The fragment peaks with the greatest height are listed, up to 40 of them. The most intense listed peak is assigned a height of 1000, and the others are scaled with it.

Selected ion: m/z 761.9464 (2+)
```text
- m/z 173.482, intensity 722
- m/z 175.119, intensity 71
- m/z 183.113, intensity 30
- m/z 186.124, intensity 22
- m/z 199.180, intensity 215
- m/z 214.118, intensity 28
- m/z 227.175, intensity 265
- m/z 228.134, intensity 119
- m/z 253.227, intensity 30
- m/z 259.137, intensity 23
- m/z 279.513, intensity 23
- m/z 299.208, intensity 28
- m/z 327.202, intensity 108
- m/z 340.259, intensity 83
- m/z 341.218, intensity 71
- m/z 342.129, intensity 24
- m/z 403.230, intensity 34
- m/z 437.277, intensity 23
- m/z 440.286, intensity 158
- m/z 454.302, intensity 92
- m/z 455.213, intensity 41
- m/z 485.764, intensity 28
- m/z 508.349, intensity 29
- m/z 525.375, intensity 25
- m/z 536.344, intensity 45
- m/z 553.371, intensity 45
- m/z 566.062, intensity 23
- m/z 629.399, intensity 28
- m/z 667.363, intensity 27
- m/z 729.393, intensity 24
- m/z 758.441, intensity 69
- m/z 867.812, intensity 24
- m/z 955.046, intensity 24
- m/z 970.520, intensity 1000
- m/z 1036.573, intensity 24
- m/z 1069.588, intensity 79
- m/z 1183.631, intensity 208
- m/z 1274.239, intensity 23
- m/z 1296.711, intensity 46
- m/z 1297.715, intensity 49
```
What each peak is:
175.119 → y1
403.230 → y3
629.399 → y5
758.441 → y6
970.520 → y8
485.764 → y8 2+
1069.588 → y9
1183.631 → y10
1296.711 → y11
227.175 → b2
340.259 → b3
454.302 → b4
553.371 → b5
437.277 → b4-NH3
536.344 → b5-NH3
199.180 → a2
525.375 → a5
186.124 → internal NV-CO
214.118 → internal NV
228.134 → internal IN
327.202 → internal INV
341.218 → internal LIN
342.129 → internal PDE
440.286 → internal LINV
455.213 → internal PDEL
667.363 → internal PDELLV
1297.715 → y11 13C
Rank 1: LLINVPDELLVER
Probability correct: 99%
Modifications: none | Formula: C69H119N17O21 | Source protein: adenylate kinase (CHLRE_12g494850v5, A8JDN2) | Position in protein: 142-154 | Peptide ends: one end was not made by the enzyme

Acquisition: The sample was prepared from Chlamydomonas reinhardtii. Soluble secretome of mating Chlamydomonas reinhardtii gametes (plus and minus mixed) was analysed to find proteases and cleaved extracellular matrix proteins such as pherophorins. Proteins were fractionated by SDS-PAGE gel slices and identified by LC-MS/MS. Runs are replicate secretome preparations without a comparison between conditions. Recorded for this sample: material: soluble secretome of mating gametes; extract: SDS-PAGE gel slice, tryptic digest. Enzyme used for proteolysis: trypsin. Acquisition: HCD on Orbitrap Fusion.